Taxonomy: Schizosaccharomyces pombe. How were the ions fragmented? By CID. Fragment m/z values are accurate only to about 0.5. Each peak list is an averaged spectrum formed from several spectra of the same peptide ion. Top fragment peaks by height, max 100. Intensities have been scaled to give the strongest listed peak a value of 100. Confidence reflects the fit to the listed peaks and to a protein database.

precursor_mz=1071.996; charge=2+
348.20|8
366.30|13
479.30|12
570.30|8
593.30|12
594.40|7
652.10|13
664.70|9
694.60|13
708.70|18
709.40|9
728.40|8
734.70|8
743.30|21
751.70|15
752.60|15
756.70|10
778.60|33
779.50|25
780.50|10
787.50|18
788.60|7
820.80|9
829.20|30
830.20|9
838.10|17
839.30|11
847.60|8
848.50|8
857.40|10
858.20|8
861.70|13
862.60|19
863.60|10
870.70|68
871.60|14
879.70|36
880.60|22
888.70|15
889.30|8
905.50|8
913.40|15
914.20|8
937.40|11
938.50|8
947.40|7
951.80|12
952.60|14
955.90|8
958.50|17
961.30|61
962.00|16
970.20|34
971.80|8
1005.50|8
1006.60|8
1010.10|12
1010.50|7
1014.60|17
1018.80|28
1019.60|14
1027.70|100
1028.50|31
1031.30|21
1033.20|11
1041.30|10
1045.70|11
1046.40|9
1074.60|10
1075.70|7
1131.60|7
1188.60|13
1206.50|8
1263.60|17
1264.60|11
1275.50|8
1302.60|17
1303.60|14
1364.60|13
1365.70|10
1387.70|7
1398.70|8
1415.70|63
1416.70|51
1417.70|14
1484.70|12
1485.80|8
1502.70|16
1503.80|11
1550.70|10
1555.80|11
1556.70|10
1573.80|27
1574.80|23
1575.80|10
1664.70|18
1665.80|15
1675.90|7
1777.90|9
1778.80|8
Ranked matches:
#1 DIHINWTGHGGNISATTYDA - 99%
Mods: none
Calculated monoisotopic mass: 2141.9766 Da
Share of listed intensity explained: 44%
Bonds covered: 17 of 19
Protein: 6-phosphogluconate dehydrogenase, decarboxylating (SPBC660.16, P78812)
Residues: 473-492
Residues whose order the peaks leave open: I2-H3, T17-Y18
Ions assigned: b(19)^2 (1027.70); b(13) (1415.70); b(13) 13C (1416.70); b(18)^2 (970.20); b(15)-H2O^2 (778.60); b(15) (1573.80); b(15) 13C (1574.80); y(16) (1664.70); y(19)^2 (1014.60); b(16)^2 (838.10); b(12) (1302.60); y(13) (1263.60); b(14) (1502.70); y(16) 13C (1665.80); b(12) 13C (1303.60); y(14) (1364.60); b(11) (1188.60); b(3) (366.30); b(14)-H2O (1484.70); b(4) (479.30); b(5) (593.30); b(14) 13C (1503.80); y(13) 13C (1264.60); b(8) (937.40); b(15)-H2O (1555.80); b(9) (1074.60); y(15) (1550.70); y(14) 13C (1365.70); b(15)-H2O 13C (1556.70); y(17) (1777.90); y(17) 13C (1778.80); b(13)-NH3 (1398.70); b(3)-H2O (348.20); y(7) (728.40); y(5) (570.30); y(19)-H2O^2 (1005.50); y(12) (1206.50); a(13) (1387.70); b(10) (1131.60); b(9) 13C (1075.70)